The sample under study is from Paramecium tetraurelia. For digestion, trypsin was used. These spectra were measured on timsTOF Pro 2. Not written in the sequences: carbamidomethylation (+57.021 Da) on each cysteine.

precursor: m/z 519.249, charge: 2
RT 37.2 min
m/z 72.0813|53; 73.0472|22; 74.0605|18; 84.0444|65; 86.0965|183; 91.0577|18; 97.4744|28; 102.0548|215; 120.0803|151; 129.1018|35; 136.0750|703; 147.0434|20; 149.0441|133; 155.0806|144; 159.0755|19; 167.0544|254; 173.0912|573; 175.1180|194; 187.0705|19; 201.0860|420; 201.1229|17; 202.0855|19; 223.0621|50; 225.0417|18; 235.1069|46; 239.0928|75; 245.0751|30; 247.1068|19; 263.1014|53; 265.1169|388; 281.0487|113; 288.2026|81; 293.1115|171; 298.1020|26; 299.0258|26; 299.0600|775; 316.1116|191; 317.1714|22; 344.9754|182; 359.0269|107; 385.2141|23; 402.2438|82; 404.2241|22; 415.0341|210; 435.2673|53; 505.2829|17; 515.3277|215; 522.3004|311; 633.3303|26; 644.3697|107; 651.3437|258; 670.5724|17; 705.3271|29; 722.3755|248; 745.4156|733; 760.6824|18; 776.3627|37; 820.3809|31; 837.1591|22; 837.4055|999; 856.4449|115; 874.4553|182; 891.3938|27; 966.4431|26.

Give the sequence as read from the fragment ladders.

With a charge of 2+, the precursor at m/z 519.249 amounts to 1036.483 Da as a neutral molecule.

y ladder (C-terminus first), start = water + proton (19.018):
y1 175.1180: +156.1002 = R
y2 288.2026: +113.0846 = L/I
y3 435.2673: +147.0647 = F
y4 522.3004: +87.0331 = S
y5 651.3437: +129.0433 = E
y6 722.3755: +71.0318 = A
y7 837.4055: +115.0300 = D
y8 966.4431: +129.0376 = E
Remainder from the last y ion to MH+: 71.05 = A

The b series goes from the N-terminus, and its starting value is a proton (1.007):
b2 201.0860: +200.0787 = maybe A + E; order not shown
b3 316.1116: +115.0256 = D

The peptide assignment is AEDAESFIR, for which the calculated mass is 1036.483 Da. The ladders do not distinguish L from I.

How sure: 99%
Peak assignments: 84.0444 (imm. E-H2O); 86.0965 (imm. L/I); 102.0548 (imm. E); 120.0803 (imm. F); 159.0755 (internal DA-CO); 173.0912 (a2); 175.1180 (y1); 187.0705 (internal DA); 201.0860 (b2); 235.1069 (internal SF); 245.0751 (internal ED); 288.2026 (y2); 298.1020 (b3-H2O); 316.1116 (b3); 317.1714 (y5-H2O^2+); 435.2673 (y3); 522.3004 (y4); 633.3303 (y5-H2O); 651.3437 (y5); 722.3755 (y6); 820.3809 (y7-NH3); 837.4055 (y7); 966.4431 (y8)
Looks chimeric with: YETELNLR/2 at m/z 519.27, with 293.1115 (b2); 402.2438 (y3); 515.3277 (y4); 644.3697 (y5); 745.4156 (y6); 874.4553 (y7)